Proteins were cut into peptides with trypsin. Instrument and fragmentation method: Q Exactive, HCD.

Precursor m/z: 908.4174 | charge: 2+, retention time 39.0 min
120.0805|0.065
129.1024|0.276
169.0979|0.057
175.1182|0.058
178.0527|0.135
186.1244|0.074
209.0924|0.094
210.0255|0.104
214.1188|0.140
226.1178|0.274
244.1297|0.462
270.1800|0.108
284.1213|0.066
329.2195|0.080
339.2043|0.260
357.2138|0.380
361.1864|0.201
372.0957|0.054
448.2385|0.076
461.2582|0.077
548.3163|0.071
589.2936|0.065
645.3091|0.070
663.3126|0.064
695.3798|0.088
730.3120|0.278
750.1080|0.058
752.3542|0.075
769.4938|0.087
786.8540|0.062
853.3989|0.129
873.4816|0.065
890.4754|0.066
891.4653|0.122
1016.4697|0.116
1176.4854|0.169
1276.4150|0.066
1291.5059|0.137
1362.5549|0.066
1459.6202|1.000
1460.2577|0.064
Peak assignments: {"1459.6202": "y12", "244.1297": "b2", "357.2138": "b3", "730.3120": "y12++", "226.1178": "b2-H2O", "339.2043": "b3-H2O", "361.1864": "y3", "1176.4854": "y9", "1291.5059": "y10", "853.3989": "y7", "1016.4697": "y8", "329.2195": "a3", "752.3542": "y6", "1362.5549": "y11", "589.2936": "y5", "786.8540": "y13++", "175.1182": "y1", "169.0979": "int PA"}
Ranked matches:
* DKIPADC[+57.0215]YTYVEGER [0.99]
PTMs: carbamidomethylation on C7 | Error: +3.2 ppm | Share of listed intensity explained: 65% | Bond coverage: 11 of 14 | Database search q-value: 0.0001